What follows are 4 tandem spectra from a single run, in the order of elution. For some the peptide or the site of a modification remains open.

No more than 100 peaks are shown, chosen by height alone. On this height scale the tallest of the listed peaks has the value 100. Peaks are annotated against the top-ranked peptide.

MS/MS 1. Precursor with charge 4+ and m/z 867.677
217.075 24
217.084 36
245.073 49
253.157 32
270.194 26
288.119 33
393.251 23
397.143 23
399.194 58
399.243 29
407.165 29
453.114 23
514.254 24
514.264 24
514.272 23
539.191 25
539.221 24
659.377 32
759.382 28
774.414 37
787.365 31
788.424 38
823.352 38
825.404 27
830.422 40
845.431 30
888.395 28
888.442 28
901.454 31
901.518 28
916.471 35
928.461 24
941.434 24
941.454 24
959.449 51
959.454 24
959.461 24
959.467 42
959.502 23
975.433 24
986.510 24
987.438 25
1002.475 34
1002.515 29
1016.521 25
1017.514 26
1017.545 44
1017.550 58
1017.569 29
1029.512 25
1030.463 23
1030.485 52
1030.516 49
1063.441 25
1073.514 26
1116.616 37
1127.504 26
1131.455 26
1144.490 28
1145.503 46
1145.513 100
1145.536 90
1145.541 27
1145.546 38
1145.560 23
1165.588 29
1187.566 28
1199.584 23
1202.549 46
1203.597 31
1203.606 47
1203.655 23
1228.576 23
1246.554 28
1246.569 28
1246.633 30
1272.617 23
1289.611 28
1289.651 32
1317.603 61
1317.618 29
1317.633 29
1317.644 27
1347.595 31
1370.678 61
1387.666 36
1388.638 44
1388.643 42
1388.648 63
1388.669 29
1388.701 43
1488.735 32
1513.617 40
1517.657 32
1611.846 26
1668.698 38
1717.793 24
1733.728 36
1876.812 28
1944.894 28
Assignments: none
Matches: no peptide assigned
Part of the spectrum fits: EDLRSWTAADTAAQIS (2+), giving b(2) 245.07, b(4) 514.26, b(6) 787.37, b(8) 959.46, b(9) 1030.49, b(10) 1145.51, b(11) 1246.57, b(12) 1317.60, b(13) 1388.64

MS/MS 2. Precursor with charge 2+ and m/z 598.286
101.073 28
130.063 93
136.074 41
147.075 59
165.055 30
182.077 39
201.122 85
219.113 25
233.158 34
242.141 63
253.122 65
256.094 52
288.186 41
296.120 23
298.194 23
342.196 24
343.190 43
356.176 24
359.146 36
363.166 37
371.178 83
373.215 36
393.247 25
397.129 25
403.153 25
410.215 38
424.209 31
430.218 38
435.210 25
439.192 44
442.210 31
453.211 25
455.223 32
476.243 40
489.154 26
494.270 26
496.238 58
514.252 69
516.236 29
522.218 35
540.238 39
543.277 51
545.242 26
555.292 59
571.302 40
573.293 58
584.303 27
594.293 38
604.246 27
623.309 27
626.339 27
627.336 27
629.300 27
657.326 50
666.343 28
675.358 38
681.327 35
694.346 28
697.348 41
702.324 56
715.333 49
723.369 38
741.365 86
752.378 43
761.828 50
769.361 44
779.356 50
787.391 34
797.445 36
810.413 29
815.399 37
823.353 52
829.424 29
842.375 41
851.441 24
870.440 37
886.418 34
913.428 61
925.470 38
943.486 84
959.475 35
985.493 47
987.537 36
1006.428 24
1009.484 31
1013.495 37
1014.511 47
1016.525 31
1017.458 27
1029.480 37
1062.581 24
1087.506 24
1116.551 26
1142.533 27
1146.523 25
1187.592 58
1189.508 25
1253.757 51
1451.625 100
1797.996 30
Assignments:
* 182.08 = y(1)
* 253.12 = y(2)
* 494.27 = y(4)
* 623.31 = y(5)
* 694.35 = y(6)
* 1009.48 = y(9)
* 573.29 = b(6)
* 702.32 = b(7)
* 815.40 = b(8)
* 943.49 = b(9)
* 1014.51 = b(10)
* 363.17 = y(3)-H2O
* 555.29 = b(6)-H2O
* 925.47 = b(9)-H2O
* 101.07 = immonium Q
* 136.07 = immonium Y
Matches:
#1 SVIDSAELQAY, probability 0.80

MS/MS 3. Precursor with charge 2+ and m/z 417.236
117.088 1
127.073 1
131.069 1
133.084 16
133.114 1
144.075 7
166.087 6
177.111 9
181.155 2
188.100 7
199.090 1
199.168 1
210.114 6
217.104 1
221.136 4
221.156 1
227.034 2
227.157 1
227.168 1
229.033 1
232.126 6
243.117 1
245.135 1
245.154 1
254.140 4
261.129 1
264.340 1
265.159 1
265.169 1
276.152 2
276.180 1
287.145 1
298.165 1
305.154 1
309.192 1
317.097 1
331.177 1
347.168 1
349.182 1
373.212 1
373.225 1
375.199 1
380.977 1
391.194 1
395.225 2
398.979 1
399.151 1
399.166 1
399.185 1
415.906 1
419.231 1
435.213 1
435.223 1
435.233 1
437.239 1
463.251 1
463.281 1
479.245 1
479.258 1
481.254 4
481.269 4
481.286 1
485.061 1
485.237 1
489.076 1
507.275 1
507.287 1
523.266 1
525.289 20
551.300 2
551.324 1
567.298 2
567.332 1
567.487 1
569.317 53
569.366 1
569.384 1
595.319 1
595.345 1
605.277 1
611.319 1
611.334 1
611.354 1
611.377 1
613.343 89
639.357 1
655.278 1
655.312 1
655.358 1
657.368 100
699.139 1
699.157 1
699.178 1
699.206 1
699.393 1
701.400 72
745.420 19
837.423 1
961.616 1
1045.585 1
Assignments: none
Matches: no confident match

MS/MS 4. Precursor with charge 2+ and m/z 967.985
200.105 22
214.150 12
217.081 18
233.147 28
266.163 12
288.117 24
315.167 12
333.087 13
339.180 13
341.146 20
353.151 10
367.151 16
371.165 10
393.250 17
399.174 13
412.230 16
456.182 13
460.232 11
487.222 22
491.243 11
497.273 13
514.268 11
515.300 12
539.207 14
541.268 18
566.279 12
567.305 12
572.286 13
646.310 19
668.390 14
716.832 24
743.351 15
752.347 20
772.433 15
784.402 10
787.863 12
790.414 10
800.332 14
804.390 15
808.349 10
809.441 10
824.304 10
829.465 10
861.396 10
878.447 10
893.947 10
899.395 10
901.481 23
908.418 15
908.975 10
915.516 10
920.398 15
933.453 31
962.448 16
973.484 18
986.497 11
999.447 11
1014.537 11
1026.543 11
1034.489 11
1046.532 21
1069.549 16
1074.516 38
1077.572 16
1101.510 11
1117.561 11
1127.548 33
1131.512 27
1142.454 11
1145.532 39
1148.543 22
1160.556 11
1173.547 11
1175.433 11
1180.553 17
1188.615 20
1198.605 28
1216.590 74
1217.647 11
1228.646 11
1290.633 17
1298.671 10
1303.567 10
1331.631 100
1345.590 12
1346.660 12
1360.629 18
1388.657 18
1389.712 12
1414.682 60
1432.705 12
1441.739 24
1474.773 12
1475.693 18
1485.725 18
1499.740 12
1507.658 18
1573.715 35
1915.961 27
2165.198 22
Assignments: none
Matches: unknown

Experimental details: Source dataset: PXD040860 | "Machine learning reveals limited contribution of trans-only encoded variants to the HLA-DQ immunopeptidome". Organism(s): Homo sapiens. Sample conditions: run type: fraction series; strain: IHW09060; material: HLA-homozygous B lymphoblastoid cells; medium: RPMI with 15% fetal bovine serum and sodium pyruvate; extract: HLA-DQ-bound peptides (SPVL3 antibody affinity eluate); fraction: RP-HPLC fraction 21. There was no protease digestion in this experiment. The data come from TripleTOF 5600.